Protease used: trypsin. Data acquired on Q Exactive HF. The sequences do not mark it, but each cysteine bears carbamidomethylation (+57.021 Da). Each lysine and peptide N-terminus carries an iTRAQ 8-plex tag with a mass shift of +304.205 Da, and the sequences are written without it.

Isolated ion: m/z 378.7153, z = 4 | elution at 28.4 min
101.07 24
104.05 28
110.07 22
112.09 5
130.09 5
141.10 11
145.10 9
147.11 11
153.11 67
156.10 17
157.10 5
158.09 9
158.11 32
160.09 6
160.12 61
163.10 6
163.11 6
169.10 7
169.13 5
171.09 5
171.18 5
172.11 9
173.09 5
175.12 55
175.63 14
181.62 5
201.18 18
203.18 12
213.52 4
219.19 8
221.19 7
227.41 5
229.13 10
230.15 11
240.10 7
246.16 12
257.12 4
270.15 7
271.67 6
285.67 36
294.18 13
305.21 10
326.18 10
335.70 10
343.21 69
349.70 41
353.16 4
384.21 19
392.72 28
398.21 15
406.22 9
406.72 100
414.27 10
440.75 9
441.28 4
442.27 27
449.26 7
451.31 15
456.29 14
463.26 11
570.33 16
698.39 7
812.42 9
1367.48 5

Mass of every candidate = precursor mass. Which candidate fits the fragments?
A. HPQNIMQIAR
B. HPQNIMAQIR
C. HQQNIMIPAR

Final answer: C, HQQNIMIPAR. b and y ions matched to peaks: 3 for A, 2 for B and 13 for C.

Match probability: 99%
Interpreted peaks: Q immonium at 101.07, M immonium at 104.05, H immonium at 110.07, R-NH3 immonium at 112.09, int(PA-CO) at 141.10, y1-NH3 at 158.09, int(PA) at 169.10, y3 2+ at 172.11, y1 at 175.12, y2-NH3 at 229.13, y2 at 246.16, int(QQ) at 257.12, b2 2+ at 285.67, y3-NH3 at 326.18, y3 at 343.21, b3 2+ at 349.70, b4-NH3 2+ at 398.21, b4 2+ at 406.72, a1 at 414.27, b1 at 442.27, y4 at 456.29, b5 2+ at 463.26, b2 at 570.33, b3 at 698.39, b4 at 812.42